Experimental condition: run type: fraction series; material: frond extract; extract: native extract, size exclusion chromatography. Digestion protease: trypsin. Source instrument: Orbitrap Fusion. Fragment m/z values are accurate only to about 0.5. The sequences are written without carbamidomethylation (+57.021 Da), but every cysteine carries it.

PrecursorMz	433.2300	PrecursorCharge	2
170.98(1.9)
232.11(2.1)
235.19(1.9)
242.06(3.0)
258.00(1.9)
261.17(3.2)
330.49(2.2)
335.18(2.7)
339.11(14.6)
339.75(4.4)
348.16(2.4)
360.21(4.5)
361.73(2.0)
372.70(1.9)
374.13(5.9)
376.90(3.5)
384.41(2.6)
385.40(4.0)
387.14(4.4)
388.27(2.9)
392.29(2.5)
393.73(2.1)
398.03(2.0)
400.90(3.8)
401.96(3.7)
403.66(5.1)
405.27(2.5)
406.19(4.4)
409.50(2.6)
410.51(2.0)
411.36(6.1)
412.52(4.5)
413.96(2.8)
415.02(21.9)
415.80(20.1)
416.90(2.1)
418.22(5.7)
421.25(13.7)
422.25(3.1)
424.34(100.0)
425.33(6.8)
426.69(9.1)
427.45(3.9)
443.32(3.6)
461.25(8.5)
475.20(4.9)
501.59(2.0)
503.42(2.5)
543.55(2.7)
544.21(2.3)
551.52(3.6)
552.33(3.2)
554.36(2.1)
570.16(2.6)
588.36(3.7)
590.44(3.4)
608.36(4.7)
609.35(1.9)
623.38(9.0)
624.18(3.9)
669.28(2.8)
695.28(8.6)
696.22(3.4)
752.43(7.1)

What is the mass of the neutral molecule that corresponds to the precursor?
Subtract 1.00728 from the m/z and multiply the result by 2: 864.445 Da.

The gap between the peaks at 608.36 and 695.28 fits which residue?
The spacing comes out at 86.92. That corresponds to serine (S), residue mass 87.03.

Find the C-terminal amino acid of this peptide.
Arginine, R.

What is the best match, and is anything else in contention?
  LGSFTQGR, probability 99%

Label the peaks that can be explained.
y2 (232.11), y6-18^2 (339.11), y3 (360.21), b4-18 (387.14), b4 (405.27), prec-18^2 (424.34), y4-18 (443.32), y4 (461.25), y5 (608.36), y5 iso1 (609.35), y6 (695.28), y6 iso1 (696.22), y7 (752.43)

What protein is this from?
Uncharacterized protein (KP509_19G064000, A0A8T2SP77), residues 128 to 135; it is shared, with other genes numbering 2.